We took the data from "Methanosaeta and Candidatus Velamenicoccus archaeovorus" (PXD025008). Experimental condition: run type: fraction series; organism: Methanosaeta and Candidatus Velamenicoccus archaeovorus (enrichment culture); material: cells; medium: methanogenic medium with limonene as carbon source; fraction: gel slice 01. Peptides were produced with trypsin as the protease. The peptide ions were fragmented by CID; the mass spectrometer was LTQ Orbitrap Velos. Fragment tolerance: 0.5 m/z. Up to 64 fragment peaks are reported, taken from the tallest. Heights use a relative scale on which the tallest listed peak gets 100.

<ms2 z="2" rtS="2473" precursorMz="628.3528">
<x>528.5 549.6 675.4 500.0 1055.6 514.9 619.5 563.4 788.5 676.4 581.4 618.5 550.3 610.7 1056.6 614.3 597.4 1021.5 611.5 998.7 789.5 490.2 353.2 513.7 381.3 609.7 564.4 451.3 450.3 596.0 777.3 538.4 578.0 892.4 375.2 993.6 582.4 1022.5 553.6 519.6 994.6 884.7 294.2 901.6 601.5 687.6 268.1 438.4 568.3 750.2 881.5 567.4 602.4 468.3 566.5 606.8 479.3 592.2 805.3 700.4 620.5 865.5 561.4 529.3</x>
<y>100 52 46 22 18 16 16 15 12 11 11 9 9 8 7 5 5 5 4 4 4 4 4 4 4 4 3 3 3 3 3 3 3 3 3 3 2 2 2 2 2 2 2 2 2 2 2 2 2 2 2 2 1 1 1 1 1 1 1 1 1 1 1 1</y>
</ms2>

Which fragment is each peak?
y3 +SIR 375.2, y4 +D 490.2, y5 +Q 618.5, y6 +G 675.4, y7 +L 788.5, y9 +PL 998.7, y9++ 500.0, y10 +G 1055.6, y10++ 528.5, y11++ +V 578.0, b6 581.4, b9 +GQD 881.5, b5-H2O 450.3, b6-H2O 563.4, prec-H2O++ 619.5, b6 M+1 582.4, y6 M+1 676.4, y7 M+1 789.5, y10 M+1 1056.6

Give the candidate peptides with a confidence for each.
TVGPLLGQDSIR
Confidence: secure, 99%

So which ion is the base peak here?
The identity of the m/z 528.5 peak is y10++: the last 10 residues (GPLLGQDSIR), charge 2+.